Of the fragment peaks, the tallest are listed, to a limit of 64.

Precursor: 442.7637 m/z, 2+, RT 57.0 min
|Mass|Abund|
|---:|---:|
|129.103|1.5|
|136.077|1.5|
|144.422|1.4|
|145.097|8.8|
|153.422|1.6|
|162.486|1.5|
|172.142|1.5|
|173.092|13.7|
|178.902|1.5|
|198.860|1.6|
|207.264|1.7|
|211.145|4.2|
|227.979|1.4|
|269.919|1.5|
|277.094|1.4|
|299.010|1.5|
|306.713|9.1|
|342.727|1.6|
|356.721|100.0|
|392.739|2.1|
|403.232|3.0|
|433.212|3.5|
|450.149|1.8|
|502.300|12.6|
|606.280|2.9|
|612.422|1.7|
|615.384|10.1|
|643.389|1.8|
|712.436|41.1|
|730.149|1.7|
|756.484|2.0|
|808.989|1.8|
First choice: TAPLVK(succ)R
Assignment confidence: good, 90%
Not ruled out: n/a
Formula: C39H69N11O12 | Monoisotopic mass: 883.5127 Da | Mass error: +0.1 ppm | Cleavages seen: 4 of 6 | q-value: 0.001 | Neutral mass: 883.513 Da | Termini: one end was not made by the enzyme | Order not fixed by the main ion series: T1-A2, K6-R7
Interpreted peaks:
356.721: y5++
712.436: y5
173.092: b2
502.300: y3
615.384: y4
145.097: a2
211.145: internal PL
403.232: y2

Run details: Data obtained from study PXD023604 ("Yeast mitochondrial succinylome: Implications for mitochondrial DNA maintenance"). Sample source (organism): Saccharomyces cerevisiae. Sample conditions: material: mitochondria (mitoplasts); genotype: wild type; extract: anti-succinyllysine enrichment. Protease: trypsin. The instrument in this experiment was LTQ Orbitrap Elite; ions were fragmented by HCD.